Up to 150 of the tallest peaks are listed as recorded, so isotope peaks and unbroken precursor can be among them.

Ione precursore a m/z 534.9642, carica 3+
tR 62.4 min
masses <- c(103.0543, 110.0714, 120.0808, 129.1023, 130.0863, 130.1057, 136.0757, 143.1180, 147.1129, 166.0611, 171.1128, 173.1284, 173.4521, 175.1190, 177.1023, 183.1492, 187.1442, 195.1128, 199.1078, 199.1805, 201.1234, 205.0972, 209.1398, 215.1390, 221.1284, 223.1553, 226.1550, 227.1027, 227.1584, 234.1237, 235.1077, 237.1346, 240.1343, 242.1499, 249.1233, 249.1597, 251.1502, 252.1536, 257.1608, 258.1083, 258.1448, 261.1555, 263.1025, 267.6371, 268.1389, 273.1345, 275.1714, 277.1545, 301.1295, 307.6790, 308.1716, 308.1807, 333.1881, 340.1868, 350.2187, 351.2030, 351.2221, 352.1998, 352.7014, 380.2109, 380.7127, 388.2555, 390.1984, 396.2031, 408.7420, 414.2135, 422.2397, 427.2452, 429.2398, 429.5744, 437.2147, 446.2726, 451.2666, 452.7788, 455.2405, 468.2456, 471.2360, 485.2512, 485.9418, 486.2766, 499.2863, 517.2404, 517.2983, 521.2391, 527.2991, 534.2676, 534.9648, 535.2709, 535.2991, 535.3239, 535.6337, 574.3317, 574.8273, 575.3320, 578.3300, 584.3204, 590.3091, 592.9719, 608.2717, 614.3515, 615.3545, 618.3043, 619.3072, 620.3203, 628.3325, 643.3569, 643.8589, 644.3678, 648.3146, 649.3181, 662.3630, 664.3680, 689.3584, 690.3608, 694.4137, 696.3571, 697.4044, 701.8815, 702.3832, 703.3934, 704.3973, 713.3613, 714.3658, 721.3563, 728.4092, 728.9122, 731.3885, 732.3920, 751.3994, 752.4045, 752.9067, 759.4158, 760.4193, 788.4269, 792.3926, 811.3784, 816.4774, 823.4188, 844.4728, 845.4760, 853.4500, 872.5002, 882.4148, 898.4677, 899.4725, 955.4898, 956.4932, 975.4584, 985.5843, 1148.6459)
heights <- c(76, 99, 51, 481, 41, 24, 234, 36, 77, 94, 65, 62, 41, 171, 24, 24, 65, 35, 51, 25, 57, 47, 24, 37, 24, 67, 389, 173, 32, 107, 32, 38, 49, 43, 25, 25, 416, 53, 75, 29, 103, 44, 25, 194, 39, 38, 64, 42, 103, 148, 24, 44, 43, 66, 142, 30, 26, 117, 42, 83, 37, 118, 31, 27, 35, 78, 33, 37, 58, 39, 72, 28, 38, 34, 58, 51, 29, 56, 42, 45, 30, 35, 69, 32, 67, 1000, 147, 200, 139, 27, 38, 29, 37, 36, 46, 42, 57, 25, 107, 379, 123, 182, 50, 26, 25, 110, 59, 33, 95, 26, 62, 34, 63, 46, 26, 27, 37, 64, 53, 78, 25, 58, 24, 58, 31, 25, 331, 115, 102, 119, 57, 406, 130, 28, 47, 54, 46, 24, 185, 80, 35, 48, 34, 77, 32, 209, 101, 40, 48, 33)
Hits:
1) FGIHYIIPKPFDR 0.99
Mods: none | Monoisotopic mass: 1601.8718 Da | From protein: NADP-dependent malic enzyme (maeB, A0AA86AQ67) | Location: 370-382 | Species: Sulfurospirillum multivorans
Fragment matches: 759.42 -> y6+; 731.39 -> b6+; 136.08 -> imm(Y); 267.64 -> y4++; 844.47 -> b7+; 618.30 -> b5+; 175.12 -> y1+; 534.96 -> precursor+++; 535.30 -> precursor+++ 13C; 760.42 -> y6+ 13C; 732.39 -> b6+ 13C; 643.36 -> y10++; 110.07 -> imm(H); 380.21 -> y6++; 845.48 -> b7+ 13C; 414.21 -> internal IHY; 703.39 -> a6+; 437.21 -> y3+; 527.30 -> internal IHYI; 662.36 -> y5+; 643.86 -> y10++ 13C; 455.24 -> b4+; 429.24 -> y10+++; 590.31 -> a5+; 120.08 -> imm(F); 619.31 -> b5+ 13C; 985.58 -> y8+; 872.50 -> y7+; 205.10 -> b2+; 816.48 -> a7+; 486.28 -> y12+++ 13C; 485.94 -> y12+++; 268.14 -> y4++ 13C; 429.57 -> y10+++ 13C; 535.63 -> precursor+++ 13C2; 574.83 -> y9++; 427.25 -> a4+; 380.71 -> y6++ 13C; 575.33 -> y9++ 13C; 517.24 -> y4-NH3+; 1148.65 -> y9+; 728.41 -> y12++; 471.24 -> internal GIHY; 728.91 -> y12++ 13C; 704.40 -> a6+ 13C; 177.10 -> a2+; 308.17 -> internal GIH

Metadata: Species in the dataset: Sulfurospirillum multivorans and Sulfurospirillum cavolei NBRC 109482. Conditions of this sample: material: cells; extract: crude extract, short SDS gel cleanup. Protein cleavage by trypsin. Instrument = Orbitrap Fusion; fragmentation = HCD.